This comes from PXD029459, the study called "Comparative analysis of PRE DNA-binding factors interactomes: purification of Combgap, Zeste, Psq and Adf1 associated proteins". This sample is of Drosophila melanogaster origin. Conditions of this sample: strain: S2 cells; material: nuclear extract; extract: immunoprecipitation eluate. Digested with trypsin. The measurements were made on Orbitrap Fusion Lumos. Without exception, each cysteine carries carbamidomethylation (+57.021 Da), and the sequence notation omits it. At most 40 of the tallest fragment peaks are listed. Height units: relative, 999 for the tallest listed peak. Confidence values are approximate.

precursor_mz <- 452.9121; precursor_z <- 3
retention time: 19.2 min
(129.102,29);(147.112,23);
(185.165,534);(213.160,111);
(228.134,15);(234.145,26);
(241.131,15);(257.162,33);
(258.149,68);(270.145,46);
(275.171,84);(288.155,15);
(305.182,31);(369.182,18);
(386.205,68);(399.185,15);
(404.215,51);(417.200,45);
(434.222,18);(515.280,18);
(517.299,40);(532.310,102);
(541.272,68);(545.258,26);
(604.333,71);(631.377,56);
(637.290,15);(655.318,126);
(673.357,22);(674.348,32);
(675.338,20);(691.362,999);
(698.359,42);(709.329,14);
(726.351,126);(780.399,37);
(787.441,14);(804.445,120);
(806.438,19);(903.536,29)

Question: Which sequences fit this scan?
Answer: TRPADNAVNLASK - confident

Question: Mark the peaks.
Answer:
726.35	b7
655.32	b6
532.31	y5
386.21	internal NLAS
541.27	b5
631.38	y6
698.36	a7
305.18	y3
129.10	y1-H2O
234.15	y2
147.11	y1
515.28	y5-NH3
241.13	b2-NH3
288.16	y3-NH3
709.33	b7-NH3
Apparently also in the isolation window: VISSIEQK (2+, m/z 452.26): b2 213.16, y2 275.17, y3 404.22, y4 517.30, y5 604.33, y6 691.36, y7 804.45